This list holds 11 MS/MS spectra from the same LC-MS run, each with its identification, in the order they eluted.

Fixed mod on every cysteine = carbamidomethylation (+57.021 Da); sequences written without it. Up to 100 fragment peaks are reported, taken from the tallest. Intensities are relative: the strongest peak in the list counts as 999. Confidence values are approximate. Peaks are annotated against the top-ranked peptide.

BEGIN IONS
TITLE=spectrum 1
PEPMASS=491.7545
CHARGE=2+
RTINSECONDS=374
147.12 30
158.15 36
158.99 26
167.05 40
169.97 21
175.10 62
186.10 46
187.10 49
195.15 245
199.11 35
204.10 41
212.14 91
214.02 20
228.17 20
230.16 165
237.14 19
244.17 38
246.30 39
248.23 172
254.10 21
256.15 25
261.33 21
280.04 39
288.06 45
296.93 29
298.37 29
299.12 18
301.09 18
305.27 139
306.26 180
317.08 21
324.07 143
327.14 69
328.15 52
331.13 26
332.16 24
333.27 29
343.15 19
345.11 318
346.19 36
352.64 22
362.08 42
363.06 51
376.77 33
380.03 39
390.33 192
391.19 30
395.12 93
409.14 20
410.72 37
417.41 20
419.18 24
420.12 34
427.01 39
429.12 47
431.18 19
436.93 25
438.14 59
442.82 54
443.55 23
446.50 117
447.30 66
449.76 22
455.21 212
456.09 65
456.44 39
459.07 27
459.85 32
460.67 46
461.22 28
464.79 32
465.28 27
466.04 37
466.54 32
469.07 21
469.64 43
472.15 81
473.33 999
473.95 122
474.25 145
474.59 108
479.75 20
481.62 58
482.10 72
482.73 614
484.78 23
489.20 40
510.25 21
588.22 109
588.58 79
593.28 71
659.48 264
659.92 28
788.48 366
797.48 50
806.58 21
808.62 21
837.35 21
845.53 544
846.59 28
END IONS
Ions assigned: 175.10 y1, 195.15 b2, 306.26 b3-18, 324.07 b3, 333.27 y3, 390.33 y4, 391.19 y4 isotope, 395.12 b4, 482.73 precursor-18^2+, 588.22 y6, 593.28 b6, 659.48 y7, 788.48 y8, 845.53 y9, 846.59 y9 isotope
First choice: HGEAVVGGTR (0.99)
Taxon: Prymnesium parvum
Stretches of unproven order: G8-T9

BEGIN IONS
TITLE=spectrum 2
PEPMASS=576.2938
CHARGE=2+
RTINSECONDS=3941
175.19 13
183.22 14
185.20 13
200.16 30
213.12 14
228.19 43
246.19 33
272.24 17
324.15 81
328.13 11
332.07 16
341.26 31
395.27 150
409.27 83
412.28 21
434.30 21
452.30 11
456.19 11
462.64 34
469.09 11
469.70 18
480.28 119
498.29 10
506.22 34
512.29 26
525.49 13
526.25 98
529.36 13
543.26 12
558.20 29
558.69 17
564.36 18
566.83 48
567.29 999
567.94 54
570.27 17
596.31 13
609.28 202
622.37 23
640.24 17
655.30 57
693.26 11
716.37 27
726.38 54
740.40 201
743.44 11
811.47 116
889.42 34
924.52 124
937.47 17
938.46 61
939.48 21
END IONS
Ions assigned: 175.19 y1, 200.16 a2, 246.19 y2, 324.15 b3-17, 341.26 b3, 395.27 b4-17, 409.27 y3, 412.28 b4, 480.28 y4, 512.29 y9^2+, 526.25 b5-17, 567.29 precursor-18^2+, 609.28 y5, 655.30 b6-17, 726.38 b7-17, 740.40 y6, 743.44 b7, 811.47 y7, 889.42 b8-17, 924.52 y8
First choice: QVLAMEAYAR (0.99)
Taxon: Prymnesium parvum
Stretches of unproven order: none

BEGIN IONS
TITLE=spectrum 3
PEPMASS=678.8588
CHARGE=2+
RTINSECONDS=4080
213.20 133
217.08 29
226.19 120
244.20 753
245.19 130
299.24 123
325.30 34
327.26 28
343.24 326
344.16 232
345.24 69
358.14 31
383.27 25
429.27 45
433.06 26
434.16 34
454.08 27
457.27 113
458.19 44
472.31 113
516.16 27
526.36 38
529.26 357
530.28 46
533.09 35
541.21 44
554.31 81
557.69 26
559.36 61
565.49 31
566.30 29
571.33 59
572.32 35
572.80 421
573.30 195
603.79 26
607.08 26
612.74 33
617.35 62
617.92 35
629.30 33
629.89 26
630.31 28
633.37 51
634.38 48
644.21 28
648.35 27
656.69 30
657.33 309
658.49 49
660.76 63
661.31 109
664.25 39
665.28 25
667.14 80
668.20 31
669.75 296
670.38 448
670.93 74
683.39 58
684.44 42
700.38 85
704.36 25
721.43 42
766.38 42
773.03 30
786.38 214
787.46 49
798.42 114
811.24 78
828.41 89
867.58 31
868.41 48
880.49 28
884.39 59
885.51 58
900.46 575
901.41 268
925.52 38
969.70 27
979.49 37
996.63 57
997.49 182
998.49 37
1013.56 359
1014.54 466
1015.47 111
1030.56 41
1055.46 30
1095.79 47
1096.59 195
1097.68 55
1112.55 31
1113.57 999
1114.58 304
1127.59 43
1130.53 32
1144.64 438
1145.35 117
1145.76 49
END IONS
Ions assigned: 213.20 b2, 226.19 y2-18, 244.20 y2, 343.24 y3, 429.27 a4, 457.27 b4, 458.19 b4 isotope, 472.31 y4, 529.26 y5, 530.28 y5 isotope, 554.31 b5-17, 571.33 b5, 572.80 y10^2+, 657.33 y6, 658.49 y6 isotope, 669.75 precursor-18^2+, 683.39 b6-17, 700.38 b6, 786.38 y7, 787.46 y7 isotope, 828.41 b7, 868.41 b8-17, 885.51 b8, 900.46 y8, 901.41 y8 isotope, 997.49 b9-17, 998.49 b9-17 isotope, 1013.56 y9, 1014.54 b9, 1015.47 b9 isotope, 1096.59 b10-17, 1097.68 b10-17 isotope, 1113.57 b10, 1114.58 b10 isotope, 1127.59 y10-17, 1144.64 y10
First choice: VLMLNEQGEVPK (0.99)
Taxon: Prymnesium parvum
Stretches of unproven order: V1-L2, P11-K12

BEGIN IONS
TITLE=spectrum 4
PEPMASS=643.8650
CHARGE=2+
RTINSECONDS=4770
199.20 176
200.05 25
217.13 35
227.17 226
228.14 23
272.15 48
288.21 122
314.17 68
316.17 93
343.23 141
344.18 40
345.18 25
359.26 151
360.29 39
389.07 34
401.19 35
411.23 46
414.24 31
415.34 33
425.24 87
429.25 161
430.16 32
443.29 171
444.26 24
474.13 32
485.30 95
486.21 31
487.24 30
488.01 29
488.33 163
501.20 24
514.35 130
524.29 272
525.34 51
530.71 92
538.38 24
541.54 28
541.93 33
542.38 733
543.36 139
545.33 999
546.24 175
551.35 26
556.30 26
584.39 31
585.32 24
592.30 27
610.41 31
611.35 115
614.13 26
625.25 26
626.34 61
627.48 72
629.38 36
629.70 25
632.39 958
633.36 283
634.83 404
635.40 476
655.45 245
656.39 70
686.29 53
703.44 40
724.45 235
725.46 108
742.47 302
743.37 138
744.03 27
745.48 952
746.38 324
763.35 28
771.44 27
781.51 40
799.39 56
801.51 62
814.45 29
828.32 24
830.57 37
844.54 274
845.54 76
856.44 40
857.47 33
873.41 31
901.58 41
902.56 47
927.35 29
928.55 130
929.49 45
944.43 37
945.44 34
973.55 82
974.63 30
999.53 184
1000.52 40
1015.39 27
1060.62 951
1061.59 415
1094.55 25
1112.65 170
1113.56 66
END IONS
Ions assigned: 199.20 a2, 227.17 b2, 288.21 y2, 314.17 b3, 359.26 y3, 360.29 y3 isotope, 415.34 a4, 425.24 b4-18, 443.29 b4, 444.26 b4 isotope, 488.33 y4, 514.35 a5, 524.29 b5-18, 542.38 b5, 543.36 b5 isotope, 545.33 y5, 546.24 y5 isotope, 627.48 a6, 632.39 y6, 633.36 y6 isotope, 634.83 precursor-18^2+, 655.45 b6, 656.39 b6 isotope, 724.45 b7-18, 725.46 b7-18 isotope, 742.47 b7, 743.37 b7 isotope, 745.48 y7, 746.38 y7 isotope, 781.51 b8-18, 844.54 y8, 845.54 y8 isotope, 928.55 b9, 929.49 b9 isotope, 973.55 y9, 974.63 y9 isotope, 999.53 b10, 1000.52 b10 isotope, 1060.62 y10, 1061.59 y10 isotope, 1112.65 b11, 1113.56 b11 isotope
First choice: IISEVISGEALR (0.99)
Taxon: Prymnesium parvum
Stretches of unproven order: none

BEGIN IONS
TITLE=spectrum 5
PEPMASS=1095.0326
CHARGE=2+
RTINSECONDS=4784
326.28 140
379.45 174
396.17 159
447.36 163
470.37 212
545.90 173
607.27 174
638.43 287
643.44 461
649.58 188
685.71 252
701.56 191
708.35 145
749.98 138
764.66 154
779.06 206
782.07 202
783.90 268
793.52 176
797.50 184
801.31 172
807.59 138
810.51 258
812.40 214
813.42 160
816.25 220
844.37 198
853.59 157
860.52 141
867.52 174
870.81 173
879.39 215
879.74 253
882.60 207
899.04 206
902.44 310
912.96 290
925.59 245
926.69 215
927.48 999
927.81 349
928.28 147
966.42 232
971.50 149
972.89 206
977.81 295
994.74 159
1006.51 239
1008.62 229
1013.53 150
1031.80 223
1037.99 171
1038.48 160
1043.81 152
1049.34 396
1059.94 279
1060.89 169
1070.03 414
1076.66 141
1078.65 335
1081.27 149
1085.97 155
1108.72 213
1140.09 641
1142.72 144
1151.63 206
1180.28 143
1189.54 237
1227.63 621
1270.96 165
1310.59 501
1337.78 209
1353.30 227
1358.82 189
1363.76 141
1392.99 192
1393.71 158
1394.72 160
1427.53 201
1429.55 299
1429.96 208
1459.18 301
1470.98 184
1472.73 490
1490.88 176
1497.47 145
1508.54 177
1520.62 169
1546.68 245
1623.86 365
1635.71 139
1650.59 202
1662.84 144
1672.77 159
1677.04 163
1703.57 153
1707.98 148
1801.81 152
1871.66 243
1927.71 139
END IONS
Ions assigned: 326.28 b3, 638.43 y6, 879.74 y9, 1085.97 precursor-18^2+, 1227.63 y12, 1310.59 b11, 1358.82 y13, 1472.73 y14, 1635.71 y15, 1707.98 b16
First choice: IVLVEYNMPNHPSGVGGYDK (0.99)
Taxon: Prymnesium parvum
Stretches of unproven order: I1-L3, V4-E5, P9-H11, P12-G14, V15-G16, G17-K20

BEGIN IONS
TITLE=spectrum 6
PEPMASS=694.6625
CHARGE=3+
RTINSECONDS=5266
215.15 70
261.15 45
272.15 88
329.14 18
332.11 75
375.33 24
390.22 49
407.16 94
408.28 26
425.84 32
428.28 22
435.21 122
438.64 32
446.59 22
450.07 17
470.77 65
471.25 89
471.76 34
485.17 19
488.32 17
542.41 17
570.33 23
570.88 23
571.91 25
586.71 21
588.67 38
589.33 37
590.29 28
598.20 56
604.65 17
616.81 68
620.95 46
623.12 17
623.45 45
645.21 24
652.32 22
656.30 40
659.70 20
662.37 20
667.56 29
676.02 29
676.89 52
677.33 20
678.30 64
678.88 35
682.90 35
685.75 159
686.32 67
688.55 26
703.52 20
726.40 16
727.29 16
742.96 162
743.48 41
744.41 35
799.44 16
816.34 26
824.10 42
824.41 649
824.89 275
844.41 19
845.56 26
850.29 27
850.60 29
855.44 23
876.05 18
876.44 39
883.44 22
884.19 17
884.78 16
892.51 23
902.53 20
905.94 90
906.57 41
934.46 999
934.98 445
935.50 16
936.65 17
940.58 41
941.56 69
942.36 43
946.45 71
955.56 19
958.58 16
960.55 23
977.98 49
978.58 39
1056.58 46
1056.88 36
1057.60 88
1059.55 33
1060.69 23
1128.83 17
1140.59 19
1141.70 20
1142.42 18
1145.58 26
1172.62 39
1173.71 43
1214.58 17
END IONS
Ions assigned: 215.15 b2, 272.15 b3, 390.22 y3-17, 407.16 y3 or a4, 435.21 b4, 598.20 b5, 742.96 y13^2+, 824.41 y14^2+, 905.94 y15^2+, 934.46 y16^2+
First choice: DVGYYEDTPLSLNHALM(ox)K (0.90)
Taxon: Prymnesium parvum
Stretches of unproven order: D1-V2, E6-K18

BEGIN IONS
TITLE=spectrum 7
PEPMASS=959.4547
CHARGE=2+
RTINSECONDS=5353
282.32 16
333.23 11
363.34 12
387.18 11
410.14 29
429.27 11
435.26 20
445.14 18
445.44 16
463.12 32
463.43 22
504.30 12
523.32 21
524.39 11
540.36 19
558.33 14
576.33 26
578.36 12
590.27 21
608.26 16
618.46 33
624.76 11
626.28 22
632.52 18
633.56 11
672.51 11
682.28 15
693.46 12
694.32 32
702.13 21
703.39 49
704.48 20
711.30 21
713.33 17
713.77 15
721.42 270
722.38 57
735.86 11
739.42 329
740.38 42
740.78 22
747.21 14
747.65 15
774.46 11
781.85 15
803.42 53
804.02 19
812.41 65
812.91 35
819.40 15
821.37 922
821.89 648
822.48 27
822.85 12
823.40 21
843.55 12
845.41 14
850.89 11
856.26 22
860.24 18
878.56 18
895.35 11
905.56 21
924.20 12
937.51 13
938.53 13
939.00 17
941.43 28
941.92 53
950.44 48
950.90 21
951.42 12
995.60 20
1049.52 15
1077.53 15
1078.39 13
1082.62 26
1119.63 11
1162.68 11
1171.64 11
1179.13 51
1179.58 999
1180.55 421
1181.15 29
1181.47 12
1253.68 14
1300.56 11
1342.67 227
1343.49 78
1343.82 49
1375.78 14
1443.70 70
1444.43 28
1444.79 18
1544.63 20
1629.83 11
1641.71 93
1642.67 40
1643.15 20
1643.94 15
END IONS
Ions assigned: 576.33 b5, 590.27 y10^2+, 618.46 y5, 711.30 a6, 721.42 b6-18, 739.42 b6, 740.38 b6 isotope, 821.37 y14^2+, 905.56 b8-18, 950.44 precursor-18^2+, 995.60 y8, 1082.62 y9, 1179.58 y10, 1180.55 y10 isotope, 1342.67 y11, 1343.49 y11 isotope, 1443.70 y12, 1544.63 y13, 1641.71 y14
First choice: YLPTTYPSTFENDIEK (0.99)
Taxon: Prymnesium parvum
Stretches of unproven order: Y1-L2, T9-E11, N12-K16

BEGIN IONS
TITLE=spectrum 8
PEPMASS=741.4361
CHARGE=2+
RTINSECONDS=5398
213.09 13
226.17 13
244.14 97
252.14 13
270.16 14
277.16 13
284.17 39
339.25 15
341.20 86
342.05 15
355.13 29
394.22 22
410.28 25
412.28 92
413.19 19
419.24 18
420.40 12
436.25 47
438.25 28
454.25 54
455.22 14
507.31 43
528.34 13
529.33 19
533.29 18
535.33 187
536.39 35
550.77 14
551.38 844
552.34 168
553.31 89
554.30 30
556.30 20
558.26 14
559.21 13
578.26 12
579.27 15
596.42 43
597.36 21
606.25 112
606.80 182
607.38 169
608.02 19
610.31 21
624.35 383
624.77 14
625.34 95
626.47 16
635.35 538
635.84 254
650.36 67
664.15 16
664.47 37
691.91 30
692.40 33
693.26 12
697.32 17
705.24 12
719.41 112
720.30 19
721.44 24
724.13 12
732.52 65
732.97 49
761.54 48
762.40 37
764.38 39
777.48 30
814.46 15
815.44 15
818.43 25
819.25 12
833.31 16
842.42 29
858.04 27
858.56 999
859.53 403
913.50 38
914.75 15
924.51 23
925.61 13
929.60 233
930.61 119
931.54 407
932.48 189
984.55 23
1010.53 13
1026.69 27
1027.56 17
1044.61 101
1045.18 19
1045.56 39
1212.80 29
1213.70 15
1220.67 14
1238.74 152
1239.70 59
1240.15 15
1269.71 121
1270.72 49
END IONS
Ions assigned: 244.14 y2, 410.28 a5, 436.25 y4-18, 438.25 b5, 454.25 y4, 455.22 y4 isotope, 535.33 b6-18, 536.39 b6-18 isotope, 551.38 y5, 552.34 y5 isotope, 553.31 b6, 554.30 b6 isotope, 596.42 a7, 606.25 b7-18, 606.80 y12^2+, 624.35 b7, 635.35 y13^2+, 664.47 y6, 691.91 y14^2+, 721.44 b8, 732.52 precursor-18^2+, 761.54 y7, 818.43 b9, 819.25 b9 isotope, 858.56 y8, 859.53 y8 isotope, 913.50 b10-18, 929.60 y9, 930.61 y9 isotope, 931.54 b10, 932.48 b10 isotope, 1026.69 y10-18, 1044.61 y10, 1212.80 y12, 1213.70 y12 isotope, 1238.74 b13, 1239.70 b13 isotope, 1269.71 y13, 1270.72 y13 isotope
First choice: VLGPADAPPLPPLPK (0.99)
Taxon: Prymnesium parvum
Stretches of unproven order: P4-A5, P12-L13, P14-K15

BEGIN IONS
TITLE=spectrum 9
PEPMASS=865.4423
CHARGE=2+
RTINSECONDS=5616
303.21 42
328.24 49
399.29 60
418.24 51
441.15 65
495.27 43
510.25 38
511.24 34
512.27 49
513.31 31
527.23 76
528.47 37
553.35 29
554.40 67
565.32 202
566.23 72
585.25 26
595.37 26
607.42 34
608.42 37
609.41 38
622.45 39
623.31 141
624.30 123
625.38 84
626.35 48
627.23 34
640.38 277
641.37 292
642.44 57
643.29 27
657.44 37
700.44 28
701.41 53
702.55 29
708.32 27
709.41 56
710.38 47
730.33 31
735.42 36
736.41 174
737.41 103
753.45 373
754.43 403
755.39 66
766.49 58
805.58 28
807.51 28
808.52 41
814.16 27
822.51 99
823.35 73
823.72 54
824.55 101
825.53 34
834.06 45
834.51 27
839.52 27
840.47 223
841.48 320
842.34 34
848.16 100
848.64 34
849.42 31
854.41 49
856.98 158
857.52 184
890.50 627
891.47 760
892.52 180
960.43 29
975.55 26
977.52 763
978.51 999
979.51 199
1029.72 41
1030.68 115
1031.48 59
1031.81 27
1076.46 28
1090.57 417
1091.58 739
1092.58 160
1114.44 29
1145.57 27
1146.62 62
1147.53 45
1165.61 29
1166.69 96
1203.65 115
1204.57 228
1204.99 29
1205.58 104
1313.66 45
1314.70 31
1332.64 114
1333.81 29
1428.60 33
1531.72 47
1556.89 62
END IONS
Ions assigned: 303.21 y3, 399.29 b4, 418.24 y4, 510.25 b5-17, 527.23 b5, 565.32 y5, 566.23 y5 isotope, 622.45 b6-18, 623.31 b6-17, 640.38 b6, 735.42 b7-18, 736.41 b7-17, 737.41 b7-17 isotope, 753.45 b7, 822.51 b8-18, 840.47 b8, 890.50 y8, 960.43 y9-17, 977.52 y9, 1090.57 y10, 1165.61 b11, 1203.65 y11, 1313.66 y12-18
First choice: AQAQQILSPDIFDGAR (0.99)
Taxon: Prymnesium parvum
Stretches of unproven order: A1-Q4, P9-I11, G14-R16

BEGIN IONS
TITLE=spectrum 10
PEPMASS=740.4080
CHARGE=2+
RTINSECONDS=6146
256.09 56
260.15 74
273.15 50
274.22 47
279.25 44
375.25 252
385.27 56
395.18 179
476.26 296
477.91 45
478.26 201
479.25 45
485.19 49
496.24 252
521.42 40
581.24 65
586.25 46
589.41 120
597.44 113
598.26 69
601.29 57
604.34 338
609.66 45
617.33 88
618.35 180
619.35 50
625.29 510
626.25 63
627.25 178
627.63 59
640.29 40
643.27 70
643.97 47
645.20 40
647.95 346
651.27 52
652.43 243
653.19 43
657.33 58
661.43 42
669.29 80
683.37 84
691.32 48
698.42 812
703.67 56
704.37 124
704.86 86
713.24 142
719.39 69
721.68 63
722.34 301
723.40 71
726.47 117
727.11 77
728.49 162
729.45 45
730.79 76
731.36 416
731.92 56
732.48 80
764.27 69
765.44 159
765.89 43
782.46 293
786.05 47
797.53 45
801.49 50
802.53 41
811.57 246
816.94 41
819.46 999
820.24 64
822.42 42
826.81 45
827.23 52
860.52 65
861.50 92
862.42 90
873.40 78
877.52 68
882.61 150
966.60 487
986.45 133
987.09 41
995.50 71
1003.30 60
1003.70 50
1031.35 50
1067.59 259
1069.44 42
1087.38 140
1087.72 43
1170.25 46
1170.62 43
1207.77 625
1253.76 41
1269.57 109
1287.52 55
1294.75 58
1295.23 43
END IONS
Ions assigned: 256.09 b3-17, 273.15 b3, 485.19 b5, 581.24 b6-17, 604.34 y11^2+, 647.95 y12^2+, 651.27 b7-18, 652.43 b7-17, 669.29 b7, 683.37 y13^2+, 698.42 y6, 731.36 precursor-18^2+, 765.44 b8-17, 782.46 b8, 811.57 y7, 861.50 b9-18, 882.61 y8, 1207.77 y11, 1294.75 y12
First choice: NASPDLALPELLAR (0.99)
Taxon: Prymnesium parvum
Stretches of unproven order: P4-D5, P9-R14

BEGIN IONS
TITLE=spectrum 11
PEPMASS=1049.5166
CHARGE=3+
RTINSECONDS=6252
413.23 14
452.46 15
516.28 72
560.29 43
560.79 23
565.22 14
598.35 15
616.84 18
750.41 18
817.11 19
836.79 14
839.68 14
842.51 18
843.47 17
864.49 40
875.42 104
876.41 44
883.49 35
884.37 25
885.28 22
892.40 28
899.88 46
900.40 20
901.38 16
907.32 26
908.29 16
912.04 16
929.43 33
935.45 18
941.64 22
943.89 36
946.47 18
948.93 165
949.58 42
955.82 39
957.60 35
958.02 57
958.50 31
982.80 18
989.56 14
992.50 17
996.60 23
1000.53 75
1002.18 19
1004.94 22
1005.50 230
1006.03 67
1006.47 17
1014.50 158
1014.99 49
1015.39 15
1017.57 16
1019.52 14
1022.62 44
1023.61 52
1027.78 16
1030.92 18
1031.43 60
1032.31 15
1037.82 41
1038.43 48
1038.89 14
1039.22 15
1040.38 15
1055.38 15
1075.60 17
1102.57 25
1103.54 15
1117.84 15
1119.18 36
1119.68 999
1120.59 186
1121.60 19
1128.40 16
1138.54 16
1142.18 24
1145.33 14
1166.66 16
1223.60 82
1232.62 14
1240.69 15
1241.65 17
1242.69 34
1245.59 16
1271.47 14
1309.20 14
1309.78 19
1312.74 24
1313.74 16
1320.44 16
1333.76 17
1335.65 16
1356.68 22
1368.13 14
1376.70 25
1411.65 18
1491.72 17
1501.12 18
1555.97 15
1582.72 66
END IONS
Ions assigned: 864.49 y8, 941.64 b9, 948.93 b17-18^2+, 958.02 b17^2+, 1005.50 y10-17 or b18-18^2+, 1014.50 b18^2+, 1022.62 y10, 1102.57 y11-17, 1103.54 y11-17 isotope, 1119.68 y11, 1120.59 y11 isotope, 1142.18 b21^2+, 1242.69 a12, 1376.70 b26^2+
First choice: IAVEQGIDDEVTREEETLPSANGNALTFK (0.99)
Taxon: Prymnesium parvum
Stretches of unproven order: I1-D9, E10-T17, S20-A21, N22-L26, T27-K29

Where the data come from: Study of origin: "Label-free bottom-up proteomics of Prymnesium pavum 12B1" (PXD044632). The sample was taken from Prymnesium parvum. Experimental condition: strain: 12B1; material: lyophilized cell pellet; extract: tryptic peptides (urea/SDS lysate). Proteolysis was carried out with trypsin. Fragmentation by CID; spectra measured on Orbitrap Fusion. Fragment m/z values are accurate only to about 0.5.